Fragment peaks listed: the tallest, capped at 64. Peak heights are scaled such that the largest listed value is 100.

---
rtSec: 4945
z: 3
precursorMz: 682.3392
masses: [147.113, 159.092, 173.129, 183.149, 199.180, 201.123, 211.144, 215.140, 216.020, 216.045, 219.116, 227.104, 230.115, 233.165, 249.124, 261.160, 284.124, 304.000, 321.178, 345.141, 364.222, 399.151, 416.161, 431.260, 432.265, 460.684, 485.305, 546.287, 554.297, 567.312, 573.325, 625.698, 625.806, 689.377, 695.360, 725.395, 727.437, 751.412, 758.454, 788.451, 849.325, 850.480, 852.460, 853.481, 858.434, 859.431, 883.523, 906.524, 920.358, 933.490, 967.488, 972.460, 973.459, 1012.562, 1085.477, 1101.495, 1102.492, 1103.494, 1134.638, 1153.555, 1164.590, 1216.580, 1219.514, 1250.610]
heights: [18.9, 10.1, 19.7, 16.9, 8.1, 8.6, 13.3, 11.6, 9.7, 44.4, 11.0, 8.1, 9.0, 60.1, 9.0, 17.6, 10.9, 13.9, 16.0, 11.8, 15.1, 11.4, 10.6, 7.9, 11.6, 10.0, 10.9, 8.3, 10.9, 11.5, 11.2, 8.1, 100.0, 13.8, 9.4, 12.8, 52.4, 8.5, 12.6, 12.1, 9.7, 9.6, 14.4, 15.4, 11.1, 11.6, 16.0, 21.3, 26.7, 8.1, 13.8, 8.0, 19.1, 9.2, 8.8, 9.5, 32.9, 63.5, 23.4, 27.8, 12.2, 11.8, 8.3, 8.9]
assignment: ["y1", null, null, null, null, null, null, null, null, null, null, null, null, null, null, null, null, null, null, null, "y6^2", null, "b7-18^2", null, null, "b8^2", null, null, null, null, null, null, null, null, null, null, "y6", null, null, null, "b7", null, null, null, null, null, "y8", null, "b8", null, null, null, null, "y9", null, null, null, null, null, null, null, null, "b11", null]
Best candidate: DFHNTSM[Oxidation]ALEGVPELLQK, highly likely
Elemental formula: C89H141N23O30S; Theoretical neutral mass: 2043.9935 Da; Share of listed intensity explained: 16%; Backbone bonds with an ion: 7 of 17; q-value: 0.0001; From protein: Ankyrin repeat domain 13A (ANKRD13A, F1N545)

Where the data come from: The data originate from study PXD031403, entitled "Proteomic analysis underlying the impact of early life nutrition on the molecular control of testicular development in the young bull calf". Taxon: Bos taurus. Proteolysis: trypsin. The instrument in this experiment was Q Exactive; ions were fragmented by HCD.